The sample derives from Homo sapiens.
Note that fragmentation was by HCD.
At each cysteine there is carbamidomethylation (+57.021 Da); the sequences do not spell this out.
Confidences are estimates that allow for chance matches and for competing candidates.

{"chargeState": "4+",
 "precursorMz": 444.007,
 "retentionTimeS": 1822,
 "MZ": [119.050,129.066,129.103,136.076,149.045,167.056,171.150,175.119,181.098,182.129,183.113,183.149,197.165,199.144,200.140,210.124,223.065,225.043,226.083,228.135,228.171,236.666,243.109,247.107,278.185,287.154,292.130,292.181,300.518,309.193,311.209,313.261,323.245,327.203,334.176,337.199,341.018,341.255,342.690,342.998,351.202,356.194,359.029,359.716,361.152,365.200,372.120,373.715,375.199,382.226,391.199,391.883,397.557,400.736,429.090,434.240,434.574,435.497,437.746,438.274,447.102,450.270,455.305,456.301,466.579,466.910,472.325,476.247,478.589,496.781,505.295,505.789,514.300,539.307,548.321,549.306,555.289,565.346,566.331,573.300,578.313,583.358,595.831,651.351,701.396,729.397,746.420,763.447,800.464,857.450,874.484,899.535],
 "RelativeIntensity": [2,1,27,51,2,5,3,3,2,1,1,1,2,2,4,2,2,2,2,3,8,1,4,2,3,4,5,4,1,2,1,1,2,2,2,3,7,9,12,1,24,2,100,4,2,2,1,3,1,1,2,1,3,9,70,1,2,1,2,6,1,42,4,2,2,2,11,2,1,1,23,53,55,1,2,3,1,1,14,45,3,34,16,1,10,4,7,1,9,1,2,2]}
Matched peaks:
175.119: y1
375.199: y3
476.247: y4
573.300: y5
287.154: y5^2
701.396: y6
351.202: y6^2
800.464: y7
400.736: y7^2
899.535: y8
450.270: y8^2
300.518: y8^3
514.300: y9^2
595.831: y10^2
397.557: y10^3
228.171: b2
341.255: b3
583.358: b5
292.181: b5^2
746.420: b6
373.715: b6^2
874.484: b7
437.746: b7^2
555.289: y5-18
342.690: y6-17^2
505.295: y9-18^2
505.789: y9-17^2
651.351: y11-17^2
323.245: b3-18
438.274: b4-17
565.346: b5-18
566.331: b5-17
729.397: b6-17
365.200: b6-17^2
857.450: b7-17
313.261: a3
171.150: internal VV-28
199.144: internal VV
200.140: internal IN-28
228.135: internal IN
243.109: internal NQ
292.130: internal QY
327.203: internal VIN
356.194: internal INQ
391.199: internal YQV
136.076: imm Y
Proposed peptide: KVINQYQVVKPTAER (high)
PTMs: none; Chemical formula: C79H133N23O23; Bond coverage: 11 of 14; Protein match: Ubiquitin carboxyl-terminal hydrolase 10 (USP10, Q14694); Protein's organism: Homo sapiens; Precursor neutral mass: 1771.999 Da